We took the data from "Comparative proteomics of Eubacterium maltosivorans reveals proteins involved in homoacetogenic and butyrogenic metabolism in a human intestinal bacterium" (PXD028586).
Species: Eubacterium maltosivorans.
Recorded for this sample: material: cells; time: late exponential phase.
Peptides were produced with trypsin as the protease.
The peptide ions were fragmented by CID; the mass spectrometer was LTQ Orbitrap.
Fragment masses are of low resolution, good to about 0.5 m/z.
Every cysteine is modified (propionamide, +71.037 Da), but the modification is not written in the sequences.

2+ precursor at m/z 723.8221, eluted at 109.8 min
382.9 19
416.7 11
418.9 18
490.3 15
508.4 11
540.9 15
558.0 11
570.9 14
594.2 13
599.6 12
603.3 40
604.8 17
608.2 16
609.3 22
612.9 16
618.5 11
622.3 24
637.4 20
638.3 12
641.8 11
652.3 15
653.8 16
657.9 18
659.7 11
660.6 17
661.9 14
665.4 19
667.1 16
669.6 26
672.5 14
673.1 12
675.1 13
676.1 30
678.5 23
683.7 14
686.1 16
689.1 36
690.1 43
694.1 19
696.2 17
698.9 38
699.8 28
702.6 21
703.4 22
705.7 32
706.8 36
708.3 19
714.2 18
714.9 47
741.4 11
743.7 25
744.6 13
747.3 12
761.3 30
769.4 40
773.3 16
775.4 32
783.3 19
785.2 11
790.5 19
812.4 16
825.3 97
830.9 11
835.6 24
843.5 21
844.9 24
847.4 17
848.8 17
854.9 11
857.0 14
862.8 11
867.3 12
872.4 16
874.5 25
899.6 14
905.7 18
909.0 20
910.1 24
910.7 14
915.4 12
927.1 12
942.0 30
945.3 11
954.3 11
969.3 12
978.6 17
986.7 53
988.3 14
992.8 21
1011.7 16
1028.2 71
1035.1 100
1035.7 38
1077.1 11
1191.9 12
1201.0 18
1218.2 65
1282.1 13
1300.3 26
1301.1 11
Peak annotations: 490.3 y4, 594.2 a5, 622.3 b5, 714.9 parent-H2O++, 769.4 b6, 825.3 y7, 988.3 y8, 1218.2 y10, 1300.3 b11, 1301.1 b11 isotope
Putative peptide: DIDDYFGMETLK
Certainty: very likely, 95%
PTMs: none; Chemical formula: C64H95N13O23S; Calculated monoisotopic mass: 1445.6384 Da; Error: -6.1 ppm; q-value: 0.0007; Protein match: Small ribosomal subunit protein uS9 (rpsI, A0A4P9CA95); Location: 34-45; Taxon: Eubacterium maltosivorans; Order not fixed by the main ion series: D1-I2, G7-M8, E9-L11